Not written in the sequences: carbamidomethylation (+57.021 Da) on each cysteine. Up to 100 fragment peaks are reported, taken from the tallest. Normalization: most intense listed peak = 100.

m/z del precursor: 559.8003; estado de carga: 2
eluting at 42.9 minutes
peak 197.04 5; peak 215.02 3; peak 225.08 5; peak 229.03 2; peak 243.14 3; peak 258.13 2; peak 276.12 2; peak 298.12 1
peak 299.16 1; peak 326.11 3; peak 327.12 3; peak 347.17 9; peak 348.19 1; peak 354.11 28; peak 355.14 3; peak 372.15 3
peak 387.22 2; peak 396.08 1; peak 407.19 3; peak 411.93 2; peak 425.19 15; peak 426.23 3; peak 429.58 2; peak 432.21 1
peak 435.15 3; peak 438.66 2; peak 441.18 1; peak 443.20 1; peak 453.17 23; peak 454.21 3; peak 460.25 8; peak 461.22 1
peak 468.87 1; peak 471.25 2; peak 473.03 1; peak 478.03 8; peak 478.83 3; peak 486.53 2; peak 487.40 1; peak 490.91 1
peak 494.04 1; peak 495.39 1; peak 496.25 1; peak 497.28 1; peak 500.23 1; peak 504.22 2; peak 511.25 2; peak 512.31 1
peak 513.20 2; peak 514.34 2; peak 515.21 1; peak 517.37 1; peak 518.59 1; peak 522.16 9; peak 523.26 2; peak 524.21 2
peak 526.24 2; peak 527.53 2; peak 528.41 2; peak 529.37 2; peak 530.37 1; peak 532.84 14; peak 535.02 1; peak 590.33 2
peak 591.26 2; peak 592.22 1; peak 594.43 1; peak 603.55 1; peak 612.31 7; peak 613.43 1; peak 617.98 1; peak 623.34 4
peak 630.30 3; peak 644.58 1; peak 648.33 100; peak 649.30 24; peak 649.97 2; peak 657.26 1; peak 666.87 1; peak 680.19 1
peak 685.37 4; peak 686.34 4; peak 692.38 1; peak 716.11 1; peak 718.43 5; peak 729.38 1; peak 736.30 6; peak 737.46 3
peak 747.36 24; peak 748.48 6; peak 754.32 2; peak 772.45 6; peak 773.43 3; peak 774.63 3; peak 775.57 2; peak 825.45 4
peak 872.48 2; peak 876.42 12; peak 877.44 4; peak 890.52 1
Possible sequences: {"ELEVSTLAEK": "confident, 99%"}
Formula: C48H83N11O19
Intensity explained: 58%
Backbone bonds with an ion: 6 of 9
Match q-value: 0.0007
Protein: MSP domain-containing protein (TCDM_13989, V5BI56)
Taxon: Trypanosoma cruzi
Observed mass: 1117.586 Da
Peak assignments: y2 (276.12), y3 (347.17), y4 (460.25), y6 (648.33), y7 (747.36), y8 (876.42), b2 (243.14), b3 (372.15), b7 (772.45), y6-H2O (630.30), b2-H2O (225.08), b3-H2O (354.11), b4-H2O (453.17), b7-H2O (754.32), b8-H2O (825.45), y4 M+1 (461.22), y6 M+1 (649.30), y7 M+1 (748.48), b7 M+1 (773.43), y8 M+1 (877.44)

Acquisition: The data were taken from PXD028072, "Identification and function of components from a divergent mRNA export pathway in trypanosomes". Sample from Trypanosoma cruzi Dm28c. Experimental condition: strain: Dm28c; genotype: wild type. Peptides were generated by digestion with trypsin. Data acquired on LTQ Orbitrap XL ETD. Fragment tolerance: 0.5 m/z.